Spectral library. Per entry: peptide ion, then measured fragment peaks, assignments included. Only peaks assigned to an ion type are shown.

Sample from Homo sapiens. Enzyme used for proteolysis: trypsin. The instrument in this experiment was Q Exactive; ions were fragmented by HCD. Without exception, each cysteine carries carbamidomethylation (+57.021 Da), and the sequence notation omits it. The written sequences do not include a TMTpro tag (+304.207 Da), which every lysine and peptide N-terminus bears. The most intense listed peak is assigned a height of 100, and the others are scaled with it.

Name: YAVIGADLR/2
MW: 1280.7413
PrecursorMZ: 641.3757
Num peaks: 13
112.087 5 Imm-R-NH3
136.076 8 Imm-Y
158.092 13 y1-NH3
175.119 53 y1
271.176 11 y2-NH3
288.203 100 y2
305.214 12 tag ion
357.176 5 internal IGAD
440.283 6 a1
468.278 10 b1
539.315 13 b2
638.383 14 b3
994.551 5 b7
Estimated probability: 0.99

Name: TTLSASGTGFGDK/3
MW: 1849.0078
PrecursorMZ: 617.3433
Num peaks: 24
120.081 100 Imm-F
141.066 14 internal SA-H2O
145.061 7 internal SG
159.076 19 internal SA
177.102 30 internal GF-CO
205.097 11 internal GF
305.214 23 tag ion
406.262 27 b1
451.320 68 y1
489.299 16 b2-H2O
507.310 56 b2
566.347 31 y2
592.399 13 a3
602.382 10 b3-H2O
620.394 61 b3
623.368 96 y3
689.415 54 b4-H2O
707.426 59 b4
760.452 16 b5-H2O
770.437 17 y4
778.462 33 b5
827.458 17 y5
865.494 15 b6
922.517 9 b7
Estimated probability: 0.99

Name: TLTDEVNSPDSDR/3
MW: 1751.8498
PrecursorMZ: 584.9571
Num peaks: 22
102.055 50 Imm-E
158.092 17 y1-NH3
175.119 100 y1
185.092 13 internal SP
213.087 16 internal PD
217.082 15 internal TD
245.076 20 internal DE
295.131 11 y5++
305.214 29 tag ion
377.177 63 y3
406.261 63 b1
492.204 28 y4
519.345 41 b2
589.257 55 y5
602.382 13 b3-H2O
620.393 23 b3
676.289 27 y6
735.420 92 b4
773.305 21 y7-NH3
790.331 55 y7
836.466 14 a5
864.462 62 b5
Estimated probability: 0.99

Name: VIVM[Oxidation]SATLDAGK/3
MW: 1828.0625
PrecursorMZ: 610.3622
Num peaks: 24
159.076 6 internal SA
173.092 5 internal AT
187.144 17 internal TL-CO
215.139 7 internal TL
217.064 22 internal M[Oxidation]S-H2O
229.118 5 internal LD
235.075 6 internal M[Oxidation]S
305.214 14 tag ion
330.165 6 internal TLD
376.288 11 a1
404.282 53 b1
451.319 25 y1
489.371 5 a2
508.341 57 y2
517.366 88 b2
579.378 33 y3
588.440 6 a3
616.435 100 b3
694.405 34 y4
699.472 10 b4-CH4SO
763.470 17 b4
807.489 6 y5
832.491 6 b5-H2O
850.503 6 b5
Estimated probability: 0.99

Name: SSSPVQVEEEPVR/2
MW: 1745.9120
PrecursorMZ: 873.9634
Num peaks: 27
158.092 10 y1-NH3
169.133 30 internal PV-CO
175.119 54 y1
197.129 12 internal PV
305.214 13 tag ion
325.187 25 internal PVQ
354.213 47 y3-NH3
371.240 100 y3
392.247 28 b1
479.279 17 b2
482.272 12 y4-H2O
500.283 56 y4
538.315 12 a3
548.301 11 b3-H2O
566.311 49 b3
629.325 52 y5
758.367 12 y6
762.432 28 b5
857.440 12 y7
890.492 33 b6
985.496 10 y8
989.558 11 b7
1181.619 44 y10
1247.641 12 b9
1268.649 14 y11
1355.681 25 y12
1376.681 10 b10
Estimated probability: 0.99